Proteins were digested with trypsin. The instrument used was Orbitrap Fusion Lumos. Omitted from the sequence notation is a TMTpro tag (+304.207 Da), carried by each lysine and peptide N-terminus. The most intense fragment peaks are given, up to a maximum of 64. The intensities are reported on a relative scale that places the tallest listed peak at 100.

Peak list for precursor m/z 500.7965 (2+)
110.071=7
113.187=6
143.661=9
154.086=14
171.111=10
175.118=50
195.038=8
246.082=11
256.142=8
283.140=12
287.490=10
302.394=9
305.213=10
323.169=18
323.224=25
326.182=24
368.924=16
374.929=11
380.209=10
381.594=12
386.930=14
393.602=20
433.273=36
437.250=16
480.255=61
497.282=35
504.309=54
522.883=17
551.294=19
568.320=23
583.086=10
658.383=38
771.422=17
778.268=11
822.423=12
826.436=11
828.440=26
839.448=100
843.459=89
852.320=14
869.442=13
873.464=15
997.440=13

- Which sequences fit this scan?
  QAPGPAR
Match confidence: 90%
Other contenders: none

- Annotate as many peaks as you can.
  - 175.118: y1
- 305.213: tag ion
- 323.169: APGP internal
- 326.182: y3-NH3
- 433.273: b1
- 480.255: y5-NH3
- 497.282: y5
- 504.309: b2
- 551.294: y6-NH3
- 568.320: y6
- 658.383: b4